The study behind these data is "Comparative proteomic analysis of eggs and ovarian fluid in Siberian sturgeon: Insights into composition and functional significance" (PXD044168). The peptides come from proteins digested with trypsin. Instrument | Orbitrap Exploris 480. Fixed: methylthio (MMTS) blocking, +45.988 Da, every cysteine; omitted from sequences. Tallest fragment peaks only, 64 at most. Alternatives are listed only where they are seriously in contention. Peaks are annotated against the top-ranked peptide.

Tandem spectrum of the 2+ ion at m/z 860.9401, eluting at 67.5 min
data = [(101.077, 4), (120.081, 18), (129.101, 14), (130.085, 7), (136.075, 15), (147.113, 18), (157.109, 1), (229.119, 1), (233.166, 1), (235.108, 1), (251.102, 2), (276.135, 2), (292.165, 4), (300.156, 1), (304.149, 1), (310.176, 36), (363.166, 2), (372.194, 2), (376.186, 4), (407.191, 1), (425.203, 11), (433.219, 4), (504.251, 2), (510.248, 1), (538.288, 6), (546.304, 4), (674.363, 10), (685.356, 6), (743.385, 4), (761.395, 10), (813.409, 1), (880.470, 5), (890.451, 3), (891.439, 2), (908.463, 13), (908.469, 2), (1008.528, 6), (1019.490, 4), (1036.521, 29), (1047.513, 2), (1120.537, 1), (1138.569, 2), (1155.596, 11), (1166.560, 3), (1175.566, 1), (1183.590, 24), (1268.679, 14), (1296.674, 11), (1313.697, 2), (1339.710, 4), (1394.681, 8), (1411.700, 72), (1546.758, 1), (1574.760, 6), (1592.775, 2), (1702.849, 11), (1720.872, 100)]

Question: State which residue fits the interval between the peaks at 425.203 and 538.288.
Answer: gap=113.085; residue=leucine or isoleucine (L/I); residue mass=113.084

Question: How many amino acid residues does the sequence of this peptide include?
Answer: 13 residues long.

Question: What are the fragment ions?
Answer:
y1 +K: 147.113
y2 +Y: 310.176
y3 +D: 425.203
y4 +L: 538.288
y5 +F: 685.356
y6 +Q: 813.409
y8 +SF: 1047.513
y9 +Q: 1175.566
b3 +RFE: 433.219
b4 +I: 546.304
b5 +Q: 674.363
b6 +S: 761.395
b7 +F: 908.463
b8 +Q: 1036.521
b9 +F: 1183.590
b10 +L: 1296.674
b11 +D: 1411.700
b12 +Y: 1574.760
y1-H2O: 129.101
y1-NH3: 130.085
y2-H2O: 292.165
y3-H2O: 407.191
y12-H2O: 1546.758
b6-H2O: 743.385
b6-H2O(2+): 372.194
b7-H2O: 890.451
b7-NH3: 891.439
b8-NH3: 1019.490
b8-NH3(2+): 510.248
b9-NH3: 1166.560
b11-NH3: 1394.681
a7: 880.470
a8: 1008.528
a9: 1155.596
a10: 1268.679
precursor: 1720.872
LD internal: 229.119
SF internal: 235.108
FQ internal: 276.135
QSF internal: 363.166
FLD internal: 376.186
immonium F: 120.081
immonium Y: 136.075

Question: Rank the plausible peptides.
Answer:
1. RFEIQSFQFLDYK (confidence 99%)

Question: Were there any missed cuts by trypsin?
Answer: n = 1; after R1.

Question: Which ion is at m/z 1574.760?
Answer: Ion: b12. m/z: 1574.760. Corresponds to the first 12 residues (RFEIQSFQFLDY), charge 1+.

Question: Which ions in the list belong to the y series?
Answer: y1, y2, y3, y4, y5, y6, y8 and y9.